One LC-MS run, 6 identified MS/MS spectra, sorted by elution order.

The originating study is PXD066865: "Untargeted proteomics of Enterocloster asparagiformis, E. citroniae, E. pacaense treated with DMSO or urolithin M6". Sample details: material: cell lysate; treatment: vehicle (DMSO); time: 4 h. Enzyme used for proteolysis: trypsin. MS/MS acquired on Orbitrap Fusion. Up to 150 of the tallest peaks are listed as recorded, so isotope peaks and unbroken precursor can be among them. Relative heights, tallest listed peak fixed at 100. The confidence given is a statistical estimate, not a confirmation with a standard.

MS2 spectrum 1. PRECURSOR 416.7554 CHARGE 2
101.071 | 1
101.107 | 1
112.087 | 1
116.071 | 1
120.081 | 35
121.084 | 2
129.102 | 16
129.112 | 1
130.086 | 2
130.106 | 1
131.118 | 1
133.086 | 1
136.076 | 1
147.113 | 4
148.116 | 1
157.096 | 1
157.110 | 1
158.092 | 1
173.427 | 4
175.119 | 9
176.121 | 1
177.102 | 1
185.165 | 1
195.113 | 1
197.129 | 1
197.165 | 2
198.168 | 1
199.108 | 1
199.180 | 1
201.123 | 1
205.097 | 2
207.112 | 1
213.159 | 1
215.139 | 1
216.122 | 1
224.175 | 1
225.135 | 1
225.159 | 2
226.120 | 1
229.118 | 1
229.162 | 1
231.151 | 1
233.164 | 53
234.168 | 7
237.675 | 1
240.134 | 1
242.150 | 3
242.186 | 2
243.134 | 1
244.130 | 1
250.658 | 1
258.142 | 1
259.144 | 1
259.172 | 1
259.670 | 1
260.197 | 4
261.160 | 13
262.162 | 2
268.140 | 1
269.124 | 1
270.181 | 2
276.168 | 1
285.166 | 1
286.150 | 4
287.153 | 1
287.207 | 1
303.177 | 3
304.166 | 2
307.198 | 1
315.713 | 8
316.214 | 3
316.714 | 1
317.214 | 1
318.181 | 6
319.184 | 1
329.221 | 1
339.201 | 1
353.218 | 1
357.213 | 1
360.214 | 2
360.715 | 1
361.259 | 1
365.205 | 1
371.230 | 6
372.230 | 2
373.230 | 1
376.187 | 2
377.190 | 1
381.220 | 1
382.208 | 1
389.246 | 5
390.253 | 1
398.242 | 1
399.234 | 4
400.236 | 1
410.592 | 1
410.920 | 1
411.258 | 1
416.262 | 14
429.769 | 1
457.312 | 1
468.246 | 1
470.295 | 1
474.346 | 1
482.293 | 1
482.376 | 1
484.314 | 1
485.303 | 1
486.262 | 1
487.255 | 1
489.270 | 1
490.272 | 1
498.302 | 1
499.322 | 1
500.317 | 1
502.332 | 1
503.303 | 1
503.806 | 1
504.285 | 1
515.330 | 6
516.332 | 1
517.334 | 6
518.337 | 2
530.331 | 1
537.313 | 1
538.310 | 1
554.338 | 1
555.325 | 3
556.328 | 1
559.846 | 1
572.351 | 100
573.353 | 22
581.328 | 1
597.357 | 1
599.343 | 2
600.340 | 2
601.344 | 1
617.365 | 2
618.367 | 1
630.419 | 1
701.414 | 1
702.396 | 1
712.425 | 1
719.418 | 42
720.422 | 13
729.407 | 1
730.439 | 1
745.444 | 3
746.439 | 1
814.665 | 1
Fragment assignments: 175.12: y1 +R, 303.18: y2 +Q, 515.33: y4 +VL, 572.35: y5 +G, 719.42: y6 +F, 360.21: y6++, 261.16: b2 +IF, 318.18: b3 +G, 530.33: b5 +VL, 157.11: y1-H2O, 158.09: y1-NH3, 285.17: y2-H2O, 286.15: y2-NH3, 498.30: y4-NH3, 555.33: y5-NH3, 702.40: y6-NH3, 233.16: a2, 129.10: internal GV-CO, 157.10: internal GV, 177.10: internal FG-CO, 185.17: internal VL-CO, 205.10: internal FG, 213.16: internal VL, 242.15: internal LQ, 270.18: internal GVL, 304.17: internal FGV, 398.24: internal GVLQ, 101.07: imm. Q, 112.09: imm. R-NH3, 120.08: imm. F, 129.11: imm. R, 121.08: imm. F iso1, 130.11: internal GV-CO iso1, 176.12: y1 iso1, 234.17: a2 iso1, 262.16: b2 iso1, 287.15: y2-NH3 iso1, 319.18: b3 iso1, 360.72: y6++ iso1, 516.33: y4 iso1, 556.33: y5-NH3 iso1, 573.35: y5 iso1, 720.42: y6 iso1
Rank 1: IFGVLQR, 0.98
Calculated monoisotopic mass: 831.4967 Da
Neutral mass: 831.496 Da
Order taken from the database: V4-L5

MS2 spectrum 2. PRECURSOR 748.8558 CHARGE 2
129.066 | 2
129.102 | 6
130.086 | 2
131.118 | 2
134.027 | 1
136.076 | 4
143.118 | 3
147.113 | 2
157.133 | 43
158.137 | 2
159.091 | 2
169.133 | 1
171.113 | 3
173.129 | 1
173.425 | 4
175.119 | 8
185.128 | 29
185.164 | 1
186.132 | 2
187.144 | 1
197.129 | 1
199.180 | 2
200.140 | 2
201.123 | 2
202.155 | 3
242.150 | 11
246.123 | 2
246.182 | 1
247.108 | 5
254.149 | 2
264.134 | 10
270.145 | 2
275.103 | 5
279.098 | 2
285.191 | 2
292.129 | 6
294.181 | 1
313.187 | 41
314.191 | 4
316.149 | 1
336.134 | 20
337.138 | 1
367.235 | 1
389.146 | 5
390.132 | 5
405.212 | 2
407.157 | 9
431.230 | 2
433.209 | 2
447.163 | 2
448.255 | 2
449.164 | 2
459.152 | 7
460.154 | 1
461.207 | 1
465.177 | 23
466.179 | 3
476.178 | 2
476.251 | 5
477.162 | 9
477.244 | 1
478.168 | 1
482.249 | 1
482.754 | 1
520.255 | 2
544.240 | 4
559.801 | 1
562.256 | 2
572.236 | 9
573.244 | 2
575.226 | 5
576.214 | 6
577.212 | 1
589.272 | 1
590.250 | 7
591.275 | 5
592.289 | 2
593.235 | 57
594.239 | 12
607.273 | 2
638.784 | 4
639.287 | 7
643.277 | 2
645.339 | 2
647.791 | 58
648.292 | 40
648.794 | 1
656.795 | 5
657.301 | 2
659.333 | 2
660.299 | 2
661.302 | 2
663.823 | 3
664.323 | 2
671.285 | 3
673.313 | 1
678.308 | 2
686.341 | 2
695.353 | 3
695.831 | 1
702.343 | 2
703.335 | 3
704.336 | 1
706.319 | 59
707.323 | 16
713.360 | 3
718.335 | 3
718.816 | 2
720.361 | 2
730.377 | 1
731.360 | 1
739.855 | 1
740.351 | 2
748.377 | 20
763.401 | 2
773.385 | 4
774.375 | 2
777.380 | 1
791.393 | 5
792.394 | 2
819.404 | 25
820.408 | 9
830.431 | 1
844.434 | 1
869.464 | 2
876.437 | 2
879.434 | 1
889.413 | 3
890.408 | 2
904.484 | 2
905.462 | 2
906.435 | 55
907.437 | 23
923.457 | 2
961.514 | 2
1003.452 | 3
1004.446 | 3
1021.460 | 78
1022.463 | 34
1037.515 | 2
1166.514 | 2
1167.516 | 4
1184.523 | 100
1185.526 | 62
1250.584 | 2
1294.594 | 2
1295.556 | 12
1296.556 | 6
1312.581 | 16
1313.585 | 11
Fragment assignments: 175.12: y1 +R, 336.13: y2 +C[+58.0055], 465.18: y3 +E, 593.24: y4 +Q, 706.32: y5 +I, 819.40: y6 +L, 906.44: y7 +S, 1021.46: y8 +D, 1184.52: y9 +Y, 1312.58: y10 +Q, 656.80: y10++, 185.13: b2 +AL, 313.19: b3 +Q, 476.25: b4 +Y, 591.28: b5 +D, 678.31: b6 +S, 791.39: b7 +L, 904.48: b8 +I, 447.16: y3-H2O, 575.23: y4-H2O, 576.21: y4-NH3, 889.41: y7-NH3, 1003.45: y8-H2O, 1166.51: y9-H2O, 1295.56: y10-NH3, 647.79: y10-H2O++, 660.30: b6-H2O, 773.39: b7-H2O, 157.13: a2, 285.19: a3, 448.26: a4, 763.40: a7, 739.86: parent-H2O++, 173.13: internal SL-CO, 201.12: internal SL, 242.15: internal LQ, 264.13: internal QY-CO, 279.10: internal YD, 292.13: internal QY, 316.15: internal DSL, 405.21: internal LQY, 407.16: internal QYD, 136.08: imm. Y, 158.14: a2 iso1, 186.13: b2 iso1, 314.19: b3 iso1, 337.14: y2 iso1, 466.18: y3 iso1, 594.24: y4 iso1, 648.29: y10-H2O++ iso1, 648.79: y10-H2O++ iso2, 657.30: y10++ iso1, 707.32: y5 iso1, 740.35: parent-H2O++ iso1, 792.39: b7 iso1, 820.41: y6 iso1, 907.44: y7 iso1, 1022.46: y8 iso1, 1185.53: y9 iso1, 1296.56: y10-NH3 iso1, 1313.59: y10 iso1
Rank 1: ALQYDSLIQEC[+58.0055]R, 0.90
Neutral mass: 1495.697 Da

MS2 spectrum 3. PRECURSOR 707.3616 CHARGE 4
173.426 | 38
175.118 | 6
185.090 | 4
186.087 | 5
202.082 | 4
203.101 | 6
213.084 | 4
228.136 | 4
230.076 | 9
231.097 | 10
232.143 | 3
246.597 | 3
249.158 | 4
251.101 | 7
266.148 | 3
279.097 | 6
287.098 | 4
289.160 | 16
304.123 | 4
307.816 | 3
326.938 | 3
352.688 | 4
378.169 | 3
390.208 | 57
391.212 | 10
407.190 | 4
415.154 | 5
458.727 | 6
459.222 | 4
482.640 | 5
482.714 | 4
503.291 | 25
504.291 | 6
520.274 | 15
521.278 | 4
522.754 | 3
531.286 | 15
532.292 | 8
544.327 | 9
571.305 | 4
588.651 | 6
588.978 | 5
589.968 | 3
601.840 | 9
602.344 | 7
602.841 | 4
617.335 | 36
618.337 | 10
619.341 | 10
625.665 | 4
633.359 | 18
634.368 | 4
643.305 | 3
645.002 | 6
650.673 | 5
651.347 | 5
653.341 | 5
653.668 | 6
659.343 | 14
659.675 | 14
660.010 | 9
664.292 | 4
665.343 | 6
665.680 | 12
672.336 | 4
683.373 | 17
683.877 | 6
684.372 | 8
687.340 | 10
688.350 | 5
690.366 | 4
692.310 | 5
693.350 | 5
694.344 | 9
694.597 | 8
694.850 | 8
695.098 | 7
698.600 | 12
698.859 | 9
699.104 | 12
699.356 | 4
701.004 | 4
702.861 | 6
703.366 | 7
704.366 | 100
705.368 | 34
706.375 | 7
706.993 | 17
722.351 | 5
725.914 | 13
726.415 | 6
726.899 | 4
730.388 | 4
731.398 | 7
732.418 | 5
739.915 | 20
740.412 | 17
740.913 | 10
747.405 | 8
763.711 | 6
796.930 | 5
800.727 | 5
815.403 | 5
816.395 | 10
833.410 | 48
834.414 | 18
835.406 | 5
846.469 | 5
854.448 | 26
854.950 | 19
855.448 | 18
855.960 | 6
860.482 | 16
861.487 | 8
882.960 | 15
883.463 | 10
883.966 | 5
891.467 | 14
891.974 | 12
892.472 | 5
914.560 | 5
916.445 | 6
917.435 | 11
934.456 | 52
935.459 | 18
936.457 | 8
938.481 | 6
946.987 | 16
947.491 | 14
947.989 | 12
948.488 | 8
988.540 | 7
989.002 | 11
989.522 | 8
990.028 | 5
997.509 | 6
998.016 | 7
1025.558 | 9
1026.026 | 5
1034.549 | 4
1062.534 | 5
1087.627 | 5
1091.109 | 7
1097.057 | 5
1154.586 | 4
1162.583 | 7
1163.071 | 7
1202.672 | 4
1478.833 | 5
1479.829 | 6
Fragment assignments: 175.12: y1 +R, 289.16: y2 +N, 390.21: y3 +T, 503.29: y4 +I, 617.34: y5 +N, 704.37: y6 +S, 352.69: y6++, 833.41: y7 +E, 934.46: y8 +T, 279.10: b2 +YD, 407.19: b3 +K, 520.27: b4 +L, 633.36: b5 +L, 747.41: b6 +N, 860.48: b7 +L, 544.33: b9++ +KV, 1202.67: b10 +D, 601.84: b10++, 683.37: b11++ +Y, 1478.83: b12 +I, 739.92: b12++, 796.93: b14++ +GG, 854.45: b15++ +D, 882.96: b16++ +G, 588.98: b16+++, 946.99: b17++ +Q, 997.51: b18++ +T, 665.34: b18+++, 687.34: y6-NH3, 815.40: y7-H2O, 916.45: y8-H2O, 917.44: y8-NH3, 458.73: y8-H2O++, 459.22: y8-NH3++, 522.75: y9-H2O++, 731.40: b12-NH3++, 938.48: b17-NH3++, 989.00: b18-NH3++, 251.10: a2, 702.86: parent-H2O++++, 186.09: internal GQ, 202.08: internal SN, 203.10: internal TE-CO, 228.14: internal LN, 230.08: internal GGD, 231.10: internal TE, 287.10: internal GGDG, 391.21: y3 iso1, 504.29: y4 iso1, 521.28: b4 iso1, 602.34: b10++ iso1, 602.84: b10++ iso2, 618.34: y5 iso1, 634.37: b5 iso1, 665.68: b18+++ iso1, 683.88: b11++ iso1, 705.37: y6 iso1, 706.38: y6 iso2, 740.41: b12++ iso1, 740.91: b12++ iso2, 834.41: y7 iso1, 854.95: b15++ iso1, 855.45: b15++ iso2, 861.49: b7 iso1, 883.46: b16++ iso1, 883.97: b16++ iso2, 935.46: y8 iso1, 936.46: y8 iso2, 947.49: b17++ iso1, 947.99: b17++ iso2, 948.49: b17++ iso3, 998.02: b18++ iso1, 1479.83: b12 iso1
Rank 1: YDKLLNLKVDYIGGDGQTESNITNR, 0.99
Calculated monoisotopic mass: 2825.4196 Da
Neutral mass: 2825.417 Da
Order taken from the database: Y1-D2, K8-V9

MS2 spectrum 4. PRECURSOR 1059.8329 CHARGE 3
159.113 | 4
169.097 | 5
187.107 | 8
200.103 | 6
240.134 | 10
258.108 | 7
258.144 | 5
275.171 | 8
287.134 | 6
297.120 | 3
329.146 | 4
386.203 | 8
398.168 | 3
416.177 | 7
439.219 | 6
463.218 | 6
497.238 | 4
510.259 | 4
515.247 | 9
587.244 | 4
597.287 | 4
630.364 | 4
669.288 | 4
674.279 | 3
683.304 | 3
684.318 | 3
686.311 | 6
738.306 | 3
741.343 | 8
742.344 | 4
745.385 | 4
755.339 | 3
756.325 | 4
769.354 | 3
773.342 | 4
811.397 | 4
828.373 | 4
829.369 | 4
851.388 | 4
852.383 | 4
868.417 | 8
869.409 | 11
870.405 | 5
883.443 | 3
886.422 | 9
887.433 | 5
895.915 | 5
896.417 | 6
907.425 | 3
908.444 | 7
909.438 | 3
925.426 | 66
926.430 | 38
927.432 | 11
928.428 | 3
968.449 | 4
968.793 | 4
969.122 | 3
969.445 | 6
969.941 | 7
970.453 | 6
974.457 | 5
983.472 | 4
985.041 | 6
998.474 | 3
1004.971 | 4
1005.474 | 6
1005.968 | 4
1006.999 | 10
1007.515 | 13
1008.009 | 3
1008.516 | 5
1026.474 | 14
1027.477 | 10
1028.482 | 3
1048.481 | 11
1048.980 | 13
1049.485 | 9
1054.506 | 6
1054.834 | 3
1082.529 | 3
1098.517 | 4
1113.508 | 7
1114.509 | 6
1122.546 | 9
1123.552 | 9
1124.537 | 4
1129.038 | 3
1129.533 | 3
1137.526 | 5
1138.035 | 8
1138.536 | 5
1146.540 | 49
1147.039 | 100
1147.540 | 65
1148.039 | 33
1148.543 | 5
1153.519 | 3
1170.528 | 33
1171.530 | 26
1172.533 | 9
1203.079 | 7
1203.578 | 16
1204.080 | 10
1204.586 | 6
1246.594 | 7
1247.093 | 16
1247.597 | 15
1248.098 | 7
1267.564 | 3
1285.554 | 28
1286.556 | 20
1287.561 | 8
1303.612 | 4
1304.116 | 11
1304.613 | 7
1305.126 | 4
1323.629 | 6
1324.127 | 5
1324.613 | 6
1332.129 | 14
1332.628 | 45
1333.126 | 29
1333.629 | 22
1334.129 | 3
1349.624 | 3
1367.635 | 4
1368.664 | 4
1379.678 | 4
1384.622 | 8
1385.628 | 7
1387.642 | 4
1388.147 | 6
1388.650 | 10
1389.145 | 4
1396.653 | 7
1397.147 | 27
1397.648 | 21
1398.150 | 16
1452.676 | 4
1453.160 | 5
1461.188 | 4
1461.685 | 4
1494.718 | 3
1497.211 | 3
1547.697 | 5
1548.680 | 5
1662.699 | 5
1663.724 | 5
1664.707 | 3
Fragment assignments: 439.22: y3 +YEK, 510.26: y4 +A, 597.29: y5 +S, 684.32: y6 +S, 741.34: y7 +G, 828.37: y8 +S, 925.43: y9 +P, 463.22: y9++, 1026.47: y10 +T, 1113.51: y11 +S, 1170.53: y12 +G, 1285.55: y13 +D, 1384.62: y14 +V, 1547.70: y15 +Y, 1662.70: y16 +D, 895.92: y17++ +K, 969.45: y18++ +F, 1004.97: y19++ +A, 1048.48: y20++ +S, 1146.54: y22++ +PV, 1203.08: y23++ +L, 1246.59: y24++ +S, 1303.61: y25++ +N, 1332.13: y26++ +G, 1396.65: y27++ +E, 187.11: b2 +VS, 258.14: b3 +A, 386.20: b4 +Q, 515.25: b5 +E, 686.31: b7 +GN, 773.34: b8 +S, 886.42: b9 +L, 983.47: b10 +P, 907.43: y9-H2O, 1137.53: y22-H2O++, 1138.04: y22-NH3++, 1323.63: y26-NH3++, 1387.64: y27-H2O++, 169.10: b2-H2O, 240.13: b3-H2O, 497.24: b5-H2O, 669.29: b7-NH3, 755.34: b8-H2O, 756.33: b8-NH3, 868.42: b9-H2O, 869.41: b9-NH3, 159.11: a2, 200.10: internal AQ, 258.11: internal QE, 287.13: internal SAQ, 329.15: internal AQE, 416.18: internal SAQE, 630.36: internal PVSAFK, 742.34: y7 iso1, 887.43: b9 iso1, 896.42: y17++ iso1, 926.43: y9 iso1, 927.43: y9 iso2, 928.43: y9 iso3, 969.94: y18++ iso1, 1005.47: y19++ iso1, 1005.97: y19++ iso2, 1027.48: y10 iso1, 1028.48: y10 iso2, 1048.98: y20++ iso1, 1049.49: y20++ iso2, 1114.51: y11 iso1, 1138.54: y22-NH3++ iso1, 1147.04: y22++ iso1, 1147.54: y22++ iso2, 1148.04: y22++ iso3, 1171.53: y12 iso1, 1172.53: y12 iso2, 1203.58: y23++ iso1, 1204.08: y23++ iso2, 1204.59: y23++ iso3, 1247.09: y24++ iso1, 1247.60: y24++ iso2, 1248.10: y24++ iso3, 1286.56: y13 iso1, 1287.56: y13 iso2, 1324.13: y26-NH3++ iso1, 1385.63: y14 iso1, 1388.15: y27-H2O++ iso1, 1388.65: y27-H2O++ iso2, 1389.15: y27-H2O++ iso3
Rank 1: VSAQEGNSLPVSAFKDYVDGSTPSGSSAYEK, 0.99
Calculated monoisotopic mass: 3176.4786 Da
Neutral mass: 3176.477 Da
Order taken from the database: V1-S2, Y29-K31

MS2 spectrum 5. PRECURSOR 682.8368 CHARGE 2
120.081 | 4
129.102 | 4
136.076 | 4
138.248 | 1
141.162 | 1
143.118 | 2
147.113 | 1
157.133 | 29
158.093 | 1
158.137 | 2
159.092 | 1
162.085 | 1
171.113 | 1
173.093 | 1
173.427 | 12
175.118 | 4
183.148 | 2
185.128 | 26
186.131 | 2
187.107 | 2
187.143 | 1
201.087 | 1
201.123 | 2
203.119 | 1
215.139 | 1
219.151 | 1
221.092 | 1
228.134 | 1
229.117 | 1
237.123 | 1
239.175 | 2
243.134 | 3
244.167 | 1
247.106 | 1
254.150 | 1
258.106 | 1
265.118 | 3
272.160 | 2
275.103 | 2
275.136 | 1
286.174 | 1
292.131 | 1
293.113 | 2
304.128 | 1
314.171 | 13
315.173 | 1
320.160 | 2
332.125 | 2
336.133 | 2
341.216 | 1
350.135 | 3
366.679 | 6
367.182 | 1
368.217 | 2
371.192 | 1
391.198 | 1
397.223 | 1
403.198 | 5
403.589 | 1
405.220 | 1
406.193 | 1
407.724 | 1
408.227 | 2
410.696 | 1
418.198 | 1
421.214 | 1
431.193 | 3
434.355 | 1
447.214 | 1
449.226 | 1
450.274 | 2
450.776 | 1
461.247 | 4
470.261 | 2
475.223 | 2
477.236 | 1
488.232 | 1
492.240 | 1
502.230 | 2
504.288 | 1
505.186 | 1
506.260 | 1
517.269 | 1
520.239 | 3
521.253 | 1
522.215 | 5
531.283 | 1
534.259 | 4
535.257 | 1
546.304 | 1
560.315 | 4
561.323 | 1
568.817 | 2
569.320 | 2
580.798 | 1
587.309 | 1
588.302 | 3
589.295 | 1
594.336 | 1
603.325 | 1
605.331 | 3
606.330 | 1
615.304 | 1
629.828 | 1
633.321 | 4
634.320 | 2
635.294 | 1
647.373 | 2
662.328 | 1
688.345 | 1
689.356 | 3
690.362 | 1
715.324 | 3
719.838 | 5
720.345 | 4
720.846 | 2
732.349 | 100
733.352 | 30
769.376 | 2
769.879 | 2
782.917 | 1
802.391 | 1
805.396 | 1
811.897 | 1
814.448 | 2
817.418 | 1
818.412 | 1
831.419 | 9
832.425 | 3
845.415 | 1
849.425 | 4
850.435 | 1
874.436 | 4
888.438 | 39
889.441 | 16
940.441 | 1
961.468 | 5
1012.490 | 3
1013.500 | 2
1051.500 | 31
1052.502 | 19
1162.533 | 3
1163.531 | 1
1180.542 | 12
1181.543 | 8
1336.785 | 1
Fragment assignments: 175.12: y1 +R, 336.13: y2 +C[+58.0055], 522.22: y3 +W, 635.29: y4 +I, 732.35: y5 +P, 366.68: y5++, 831.42: y6 +V, 888.44: y7 +G, 1051.50: y8 +Y, 1180.54: y9 +E, 185.13: b2 +AL, 314.17: b3 +E, 477.24: b4 +Y, 534.26: b5 +G, 633.32: b6 +V, 158.09: y1-NH3, 505.19: y3-NH3, 715.32: y5-NH3, 1162.53: y9-H2O, 615.30: b6-H2O, 157.13: a2, 286.17: a3, 506.26: a5, 605.33: a6, 215.14: internal LE-CO, 221.09: internal YG, 243.13: internal LE, 254.15: internal GVP, 265.12: internal EY-CO, 275.10: internal EY-H2O, 293.11: internal EY, 320.16: internal YGV, 332.13: internal EYG-H2O, 350.14: internal EYG, 397.22: internal PIW, 406.19: internal LEY, 136.08: imm. Y, 159.09: imm. W, 158.14: a2 iso1, 186.13: b2 iso1, 315.17: b3 iso1, 367.18: y5++ iso1, 535.26: b5 iso1, 606.33: a6 iso1, 634.32: b6 iso1, 733.35: y5 iso1, 832.43: y6 iso1, 889.44: y7 iso1, 1052.50: y8 iso1, 1163.53: y9-H2O iso1, 1181.54: y9 iso1
Rank 1: ALEYGVPIWC[+58.0055]R, 0.90
Neutral mass: 1363.659 Da

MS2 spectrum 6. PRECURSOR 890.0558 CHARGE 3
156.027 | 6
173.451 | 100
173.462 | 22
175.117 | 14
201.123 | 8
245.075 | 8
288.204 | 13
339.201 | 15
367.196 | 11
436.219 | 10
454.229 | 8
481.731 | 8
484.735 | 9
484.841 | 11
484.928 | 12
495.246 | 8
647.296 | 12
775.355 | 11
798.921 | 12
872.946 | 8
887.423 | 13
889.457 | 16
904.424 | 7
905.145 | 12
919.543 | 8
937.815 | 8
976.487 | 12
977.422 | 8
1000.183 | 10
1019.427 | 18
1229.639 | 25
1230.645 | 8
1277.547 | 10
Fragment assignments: 175.12: y1 +R, 288.20: y2 +I, 647.30: y5 +EDD, 775.36: y6 +Q, 1019.43: y8 +DE, 367.20: b4, 454.23: b5 +S, 887.42: b9, 436.22: b5-H2O, 339.20: a4
Rank 1: [Gln->pyro-Glu]-QAALSFSQAFIDEEEDEQEDDIR, 0.90
Calculated monoisotopic mass: 2667.1460 Da
Neutral mass: 2667.146 Da
Order taken from the database: Q1-L4, F6-A9, F10-E15, D16-E17, E19-D21